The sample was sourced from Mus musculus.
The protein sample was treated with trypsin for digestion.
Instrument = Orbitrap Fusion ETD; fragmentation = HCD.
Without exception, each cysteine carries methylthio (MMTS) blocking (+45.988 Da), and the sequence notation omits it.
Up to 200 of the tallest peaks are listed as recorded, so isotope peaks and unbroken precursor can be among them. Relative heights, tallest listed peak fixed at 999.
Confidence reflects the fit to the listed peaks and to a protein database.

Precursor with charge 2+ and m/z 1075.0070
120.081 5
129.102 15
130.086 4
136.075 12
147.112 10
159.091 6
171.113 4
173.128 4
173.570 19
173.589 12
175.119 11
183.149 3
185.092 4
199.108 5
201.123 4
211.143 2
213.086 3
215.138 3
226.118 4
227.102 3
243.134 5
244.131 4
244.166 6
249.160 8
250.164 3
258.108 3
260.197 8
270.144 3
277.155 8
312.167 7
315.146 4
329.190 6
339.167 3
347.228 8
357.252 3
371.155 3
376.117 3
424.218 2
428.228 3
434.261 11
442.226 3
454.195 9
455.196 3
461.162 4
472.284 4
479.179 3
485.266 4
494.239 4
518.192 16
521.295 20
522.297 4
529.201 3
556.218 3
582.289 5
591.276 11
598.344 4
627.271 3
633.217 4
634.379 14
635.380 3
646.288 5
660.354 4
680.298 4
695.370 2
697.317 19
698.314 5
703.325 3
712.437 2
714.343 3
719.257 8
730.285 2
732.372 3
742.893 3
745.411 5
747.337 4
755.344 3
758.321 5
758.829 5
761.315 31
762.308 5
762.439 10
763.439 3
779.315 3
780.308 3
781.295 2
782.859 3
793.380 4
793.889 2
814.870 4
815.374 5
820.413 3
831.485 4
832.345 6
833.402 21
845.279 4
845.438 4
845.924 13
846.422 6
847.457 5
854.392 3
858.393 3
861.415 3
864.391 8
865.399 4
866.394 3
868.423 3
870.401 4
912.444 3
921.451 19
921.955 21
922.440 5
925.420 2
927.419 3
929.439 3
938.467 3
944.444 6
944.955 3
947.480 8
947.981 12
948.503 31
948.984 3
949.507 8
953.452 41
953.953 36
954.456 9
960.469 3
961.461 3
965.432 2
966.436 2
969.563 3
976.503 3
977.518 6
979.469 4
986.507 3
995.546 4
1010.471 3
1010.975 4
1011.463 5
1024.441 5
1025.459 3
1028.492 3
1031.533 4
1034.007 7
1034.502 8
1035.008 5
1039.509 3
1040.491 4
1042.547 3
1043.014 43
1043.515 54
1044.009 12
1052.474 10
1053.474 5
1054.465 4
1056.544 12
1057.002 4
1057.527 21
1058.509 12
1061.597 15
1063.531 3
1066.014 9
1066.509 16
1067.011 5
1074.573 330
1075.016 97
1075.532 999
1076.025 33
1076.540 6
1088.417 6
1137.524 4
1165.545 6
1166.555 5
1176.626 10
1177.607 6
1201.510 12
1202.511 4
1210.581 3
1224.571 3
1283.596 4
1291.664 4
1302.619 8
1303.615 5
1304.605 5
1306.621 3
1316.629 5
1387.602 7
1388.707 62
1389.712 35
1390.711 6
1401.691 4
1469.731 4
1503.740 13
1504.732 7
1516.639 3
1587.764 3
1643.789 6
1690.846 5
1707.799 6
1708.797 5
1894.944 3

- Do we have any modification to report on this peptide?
  Yes. What should be reported: oxidation on M6.

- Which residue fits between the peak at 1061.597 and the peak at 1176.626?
  The gap amounts to 115.029; the matching residue is aspartate (D) at residue mass 115.027.

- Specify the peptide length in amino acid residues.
  Number of residues: 19.

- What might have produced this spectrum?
  KDPTGM[+15.9949]DPDDIWQLSSSLK - 0.99

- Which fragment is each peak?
  129.102 is y(1)-H2O, 130.086 is y(1)-NH3, 147.112 is y(1), 159.091 is imm. W, 171.113 is internal PT-CO, 173.128 is internal LS-CO, 185.092 is internal DP-CO, 199.108 is internal PT, 201.123 is internal LS, 213.086 is internal DP, 226.118 is b(2)-H2O, 227.102 is b(2)-NH3, 244.131 is b(2), 260.197 is y(2), 315.146 is internal WQ, 347.228 is y(3), 371.155 is internal DPTG, 424.218 is b(4)-H2O, 428.228 is internal IWQ, 434.261 is y(4), 442.226 is b(4), 518.192 is internal PTGM[+15.9949]D, 521.295 is y(5), 522.297 is y(5) isotope, 582.289 is b(6)-CH4SO, 634.379 is y(6), 635.380 is y(6) isotope, 646.288 is b(6), 697.317 is b(7)-CH4SO, 698.314 is b(7)-CH4SO isotope, 745.411 is y(7)-NH3, 758.321 is b(13) 2+, 758.829 is b(13) 2+ isotope, 761.315 is b(7), 762.439 is y(7), 763.439 is y(7) isotope, 814.870 is b(14) 2+, 815.374 is b(14) 2+ isotope, 854.392 is y(15) 2+, 858.393 is b(15) 2+, 921.451 is y(17)-CH4SO 2+, 921.955 is y(17)-CH4SO 2+ isotope, 944.444 is y(17)-H2O 2+, 948.503 is y(8), 949.507 is y(8) isotope, 953.452 is y(17) 2+, 953.953 is y(17) 2+ isotope, 954.456 is y(17) 2+ 2nd isotope, 1010.975 is y(18) 2+, 1043.014 is p-CH4SO 2+, 1043.515 is p-CH4SO 2+ isotope, 1044.009 is p-CH4SO 2+ 2nd isotope, 1061.597 is y(9), 1066.014 is p-H2O 2+, 1066.509 is p-NH3 2+, 1067.011 is p-NH3 2+ isotope, 1075.016 is p 2+, 1088.417 is b(10), 1176.626 is y(10), 1201.510 is b(11), 1202.511 is b(11) isotope, 1291.664 is y(11), 1387.602 is b(12), 1388.707 is y(12), 1389.712 is y(12) isotope, 1390.711 is y(12) 2nd isotope, 1503.740 is y(13), 1504.732 is y(13) isotope, 1643.789 is y(15)-CH4SO, 1707.799 is y(15), 1708.797 is y(15) isotope

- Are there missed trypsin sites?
  Yes; the enzyme missed 1, after K1.